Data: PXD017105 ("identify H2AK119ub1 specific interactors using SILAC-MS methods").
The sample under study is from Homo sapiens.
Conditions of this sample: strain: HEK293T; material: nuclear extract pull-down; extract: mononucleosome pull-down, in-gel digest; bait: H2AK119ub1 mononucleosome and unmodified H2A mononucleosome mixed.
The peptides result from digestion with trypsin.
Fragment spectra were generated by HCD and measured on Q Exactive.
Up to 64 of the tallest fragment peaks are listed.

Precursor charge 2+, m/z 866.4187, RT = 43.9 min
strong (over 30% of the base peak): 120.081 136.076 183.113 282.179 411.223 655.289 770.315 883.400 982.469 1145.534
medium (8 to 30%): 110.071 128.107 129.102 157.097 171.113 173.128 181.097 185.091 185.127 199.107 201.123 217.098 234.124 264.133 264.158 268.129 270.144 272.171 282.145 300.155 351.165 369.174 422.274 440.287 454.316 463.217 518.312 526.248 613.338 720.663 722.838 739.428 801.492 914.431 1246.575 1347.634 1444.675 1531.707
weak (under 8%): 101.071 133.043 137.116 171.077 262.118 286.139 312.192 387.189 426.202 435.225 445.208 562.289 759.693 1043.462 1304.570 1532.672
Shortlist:
1) VTSPTTYVLDEDEPR(+10) - 99%
PTMs: a heavy SILAC label on R15
Formula: C68[13C]6H116N14[15N]4O29
Share of listed intensity explained: 67%
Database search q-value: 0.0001
Source protein: Cytosolic carboxypeptidase 1 (AGTPBP1, Q9UPW5)
Taxon: Homo sapiens
Observed mass: 1730.823 Da
Stretches of unproven order: V1-T2
Ions assigned:
136.076,immonium Y
157.097,internal SP-CO
171.113,internal PT-CO
173.128,a2
181.097,internal PT-H2O
183.113,b2-H2O
185.091,internal SP
185.127,y1
199.107,internal PT
201.123,b2
268.129,internal TSP-H2O
270.144,b3-H2O
282.145,internal PTT-H2O
282.179,y2
286.139,internal TSP
300.155,internal PTT
387.189,internal TSPT
411.223,y3
463.217,internal PTTY
526.248,y4
562.289,internal PTTYV
655.289,y5
722.838,y12^2
770.315,y6
883.400,y7
982.469,y8
1145.534,y9
1246.575,y10
1347.634,y11
1444.675,y12
1531.707,y13